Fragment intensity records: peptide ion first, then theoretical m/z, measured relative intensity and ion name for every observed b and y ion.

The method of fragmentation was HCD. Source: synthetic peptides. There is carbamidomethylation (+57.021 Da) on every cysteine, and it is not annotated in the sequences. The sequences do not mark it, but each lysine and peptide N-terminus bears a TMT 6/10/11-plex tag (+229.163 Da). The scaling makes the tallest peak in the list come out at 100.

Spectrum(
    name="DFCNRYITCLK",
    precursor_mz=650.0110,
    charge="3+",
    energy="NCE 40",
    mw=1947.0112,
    masses=[376.2757,750.4381,345.1971,649.3904,489.3598,492.2656,802.4180,652.2962,863.5222,461.7238,766.3391,1026.5856,730.3366,543.2554,591.8469,599.7975,786.8787,648.8684,728.8837,922.4402,1299.6354,1085.5035,1198.5876],
    heights=[100,77,73,50,47,47,47,39,30,25,25,23,14,8,6,5,5,4,4,4,4,3,3],
    ion=["y1","y4","b1","y3","y2","b2","y10^2+","b3","y5","b5^2+","b4","y6","b9^2+","b6^2+","y7^2+","b7^2+","b10^2+","y8^2+","y9^2+","b5","b8","b6","b7"]
)

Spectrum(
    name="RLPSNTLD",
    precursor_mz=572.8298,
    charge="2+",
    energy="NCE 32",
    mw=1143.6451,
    masses=[449.7690,506.3111,898.5308,399.2452,797.4831,386.2713,646.3043,247.1288,499.3554,342.2237,759.3883,683.4402,134.0448],
    heights=[100,86,36,25,19,18,13,11,8,5,5,4,2],
    ion=["b6^2+","b7^2+","b6","b5^2+","b5","b1","y6","y2","b2","b4^2+","y7","b4","y1"]
)

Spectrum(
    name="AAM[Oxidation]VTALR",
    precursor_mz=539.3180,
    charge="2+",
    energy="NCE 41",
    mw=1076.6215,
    masses=[175.1190,301.2073,372.2444,359.2401,559.3562,519.2798,719.3959,460.2878,790.4330,288.2030,618.3483],
    heights=[100,31,27,21,14,13,9,7,7,5,5],
    ion=["y1","b1","b2","y3","y5","b3","b5","y4","b6","y2","b4"]
)

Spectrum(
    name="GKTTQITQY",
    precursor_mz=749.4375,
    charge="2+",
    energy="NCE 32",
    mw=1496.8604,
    masses=[594.8713,658.9006,487.8054,544.3474,974.6035,1087.6876,1188.7352,423.7761,310.1397,846.5449,411.1874,644.4496,745.4973,182.0812,287.1917],
    heights=[100,95,93,81,31,23,14,10,7,7,6,4,4,3,1],
    ion=["b7^2+","b8^2+","b5^2+","b6^2+","b5","b6","b7","b4^2+","y2","b4","y3","b2","b3","y1","b1"]
)

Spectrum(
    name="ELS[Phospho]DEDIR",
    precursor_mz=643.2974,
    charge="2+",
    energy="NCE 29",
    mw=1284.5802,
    masses=[288.2030,998.3917,175.1190,532.2725,359.2128,403.2299,647.2995,754.3221,472.2969],
    heights=[100,13,11,11,5,3,3,3,2],
    ion=["y2","b6","y1","y4","b1","y3","y5","b4","b2"]
)

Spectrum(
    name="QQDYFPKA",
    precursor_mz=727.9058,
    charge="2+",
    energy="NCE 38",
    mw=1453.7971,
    masses=[544.3656,601.3143,764.3776,911.4460,358.2288,854.4974,691.4340,486.2874,683.3820,1097.5829,969.5243,447.3128],
    heights=[100,66,40,36,25,23,21,13,11,9,5,4],
    ion=["y3","b3","b4","b5","b1","y5","y4","b2","b7^2+","y7","y6","y2"]
)